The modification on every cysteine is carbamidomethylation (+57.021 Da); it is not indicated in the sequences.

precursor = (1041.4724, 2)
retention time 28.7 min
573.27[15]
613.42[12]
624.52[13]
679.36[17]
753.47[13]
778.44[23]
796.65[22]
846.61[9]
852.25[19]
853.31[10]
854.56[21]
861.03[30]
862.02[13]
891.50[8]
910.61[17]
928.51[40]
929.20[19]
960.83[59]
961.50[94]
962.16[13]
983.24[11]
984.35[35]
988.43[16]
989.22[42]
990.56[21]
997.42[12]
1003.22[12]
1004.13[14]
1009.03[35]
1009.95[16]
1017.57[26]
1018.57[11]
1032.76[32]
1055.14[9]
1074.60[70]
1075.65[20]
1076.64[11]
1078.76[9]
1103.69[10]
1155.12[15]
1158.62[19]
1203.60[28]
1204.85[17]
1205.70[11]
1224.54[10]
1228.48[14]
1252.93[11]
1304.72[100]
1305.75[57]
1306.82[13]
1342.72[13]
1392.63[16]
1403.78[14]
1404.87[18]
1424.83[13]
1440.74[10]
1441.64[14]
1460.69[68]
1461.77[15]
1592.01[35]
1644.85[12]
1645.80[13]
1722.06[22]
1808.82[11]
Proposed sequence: DFVEMGVTEGYTEADYKK
How sure: 0.99
Calculated monoisotopic mass: 2080.9299 Da | Precursor mass error: +0.1 ppm | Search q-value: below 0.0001 | Source protein: CRISPR-associated protein (B2M23_03890, A0AAC9QSA5) | Protein's organism: Eubacterium limosum | Residues the ladder does not order: A14-D15, Y16-K18
Assignments: 624.52 = y5 | 679.36 = b6 | 753.47 = y6 | 778.44 = b7 | 796.65 = y14 2+ | 854.56 = y7 | 861.03 = y15 2+ | 910.61 = y16 2+ | 984.35 = y17 2+ | 990.56 = b9-H2O | 1017.57 = y8 | 1018.57 = y8 isotope | 1032.76 = p-H2O 2+ | 1074.60 = y9 | 1075.65 = y9 isotope | 1203.60 = y10 | 1228.48 = b11 | 1304.72 = y11 | 1305.75 = y11 isotope | 1403.78 = y12 | 1440.74 = b13-H2O | 1460.69 = y13 | 1461.77 = y13 isotope | 1592.01 = y14 | 1644.85 = b15 | 1645.80 = b15 isotope

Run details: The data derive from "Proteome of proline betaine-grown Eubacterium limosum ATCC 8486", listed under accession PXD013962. Species: Eubacterium limosum. Sample details: strain: ATCC 8486; material: cells; medium: defined medium with 50 mM proline betaine; treatment: growth substrate proline betaine. The peptides result from digestion with trypsin. MS/MS acquired on Orbitrap Fusion. Fragment masses are of low resolution, good to about 0.5 m/z.